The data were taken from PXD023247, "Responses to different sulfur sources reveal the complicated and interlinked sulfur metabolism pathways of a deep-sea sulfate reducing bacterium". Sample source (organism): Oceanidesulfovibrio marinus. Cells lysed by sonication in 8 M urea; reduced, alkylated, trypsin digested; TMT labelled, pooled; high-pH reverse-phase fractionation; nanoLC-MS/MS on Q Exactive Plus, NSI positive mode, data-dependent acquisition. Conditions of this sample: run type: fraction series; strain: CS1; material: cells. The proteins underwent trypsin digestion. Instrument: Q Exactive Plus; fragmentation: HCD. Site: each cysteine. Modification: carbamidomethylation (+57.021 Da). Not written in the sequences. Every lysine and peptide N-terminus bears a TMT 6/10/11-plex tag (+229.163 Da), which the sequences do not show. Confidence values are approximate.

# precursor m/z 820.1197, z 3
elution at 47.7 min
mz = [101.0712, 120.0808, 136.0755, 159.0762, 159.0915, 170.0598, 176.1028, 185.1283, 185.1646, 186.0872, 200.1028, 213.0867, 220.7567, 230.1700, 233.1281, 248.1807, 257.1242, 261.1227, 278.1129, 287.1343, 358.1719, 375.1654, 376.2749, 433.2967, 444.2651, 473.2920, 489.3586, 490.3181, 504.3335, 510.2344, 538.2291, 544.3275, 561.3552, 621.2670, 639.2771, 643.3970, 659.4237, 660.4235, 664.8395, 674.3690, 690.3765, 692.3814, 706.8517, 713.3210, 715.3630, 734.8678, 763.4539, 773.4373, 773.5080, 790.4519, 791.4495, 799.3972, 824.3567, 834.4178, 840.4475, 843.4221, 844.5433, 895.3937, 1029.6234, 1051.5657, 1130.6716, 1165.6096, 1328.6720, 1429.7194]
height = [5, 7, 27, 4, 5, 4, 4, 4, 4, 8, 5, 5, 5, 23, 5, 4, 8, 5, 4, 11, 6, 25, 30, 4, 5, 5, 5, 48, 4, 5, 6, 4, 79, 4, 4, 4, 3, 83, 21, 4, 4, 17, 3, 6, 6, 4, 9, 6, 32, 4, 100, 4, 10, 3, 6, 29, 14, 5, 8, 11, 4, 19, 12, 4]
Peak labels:
376.2749	y1 +K
490.3181	y2 +N
561.3552	y3 +A
660.4235	y4 +V
773.5080	y5 +I
844.5433	y6 +A
1029.6234	y8 +GQ
1130.6716	y9 +T
444.2651	b2 +VN[Deamidated]
692.3814	b4 +FT
791.4495	b5 +V
1051.5657	b7 +PY
1165.6096	b8 +N
1328.6720	b9 +Y
1429.7194	b10 +T
473.2920	y2-NH3
544.3275	y3-NH3
643.3970	y4-NH3
674.3690	b4-H2O
773.4373	b5-H2O
763.4539	a5
159.0762	TG internal
185.1283	AI internal
186.0872	GQ internal
200.1028	QA internal
233.1281	PY-CO internal
257.1242	GQA internal
261.1227	PY internal
278.1129	YN internal
287.1343	TGQ internal
358.1719	TGQA internal
375.1654	PYN internal
538.2291	PYNY internal
639.2771	PYNYT internal
101.0712	immonium Q
120.0808	immonium F
136.0755	immonium Y
230.1700	cleaved tag
Top candidate: VN[Deamidated]FTVPYNYTGQAIVANK, near certain
Mods: deamidation on N2 | Monoisotopic mass: 2457.3310 Da | Intensity explained: 80% | Cleavages seen: 13 of 17